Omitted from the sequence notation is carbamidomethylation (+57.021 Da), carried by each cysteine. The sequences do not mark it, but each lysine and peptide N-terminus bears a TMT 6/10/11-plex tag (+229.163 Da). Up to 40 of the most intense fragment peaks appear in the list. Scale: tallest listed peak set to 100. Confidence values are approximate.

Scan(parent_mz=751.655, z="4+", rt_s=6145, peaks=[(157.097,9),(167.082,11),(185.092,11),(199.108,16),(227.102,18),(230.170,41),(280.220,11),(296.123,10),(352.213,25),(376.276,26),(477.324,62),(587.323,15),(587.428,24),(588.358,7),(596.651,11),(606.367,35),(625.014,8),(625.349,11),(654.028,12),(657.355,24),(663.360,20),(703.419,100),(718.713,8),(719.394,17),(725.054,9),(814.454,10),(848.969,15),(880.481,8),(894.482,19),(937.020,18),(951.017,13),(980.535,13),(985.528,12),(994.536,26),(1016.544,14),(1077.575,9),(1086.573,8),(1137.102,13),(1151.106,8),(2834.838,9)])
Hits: {"KPLSQQERDSCISPSEPETK": "very strong"}
Mods: only the fixed ones
Theoretical neutral mass: 3002.5951 Da
Intensity explained: 73%
Backbone bonds with an ion: 10 of 19
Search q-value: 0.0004
Protein's organism: Homo sapiens
Fragment matches: 157.097 -> int SP-28; 167.082 -> int SP-18; 185.092 -> int SP; 199.108 -> int EP-28; 227.102 -> int EP; 230.170 -> whole tag; 352.213 -> y4(2+); 376.276 -> y1; 477.324 -> y2; 587.428 -> b1; 588.358 -> y3-18; 596.651 -> b11(3+); 606.367 -> y3; 663.360 -> b13(3+); 703.419 -> y4; 814.454 -> b10(2+); 894.482 -> b11(2+); 951.017 -> b12(2+); 985.528 -> b13-18(2+); 994.536 -> b13(2+); 1016.544 -> y7; 1077.575 -> b15-18(2+); 1086.573 -> b15(2+); 1151.106 -> b16(2+)

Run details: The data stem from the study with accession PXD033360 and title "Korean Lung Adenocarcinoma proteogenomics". The sample is from Homo sapiens. Proteins were cut into peptides with trypsin. Fragmentation by HCD; spectra measured on Q Exactive.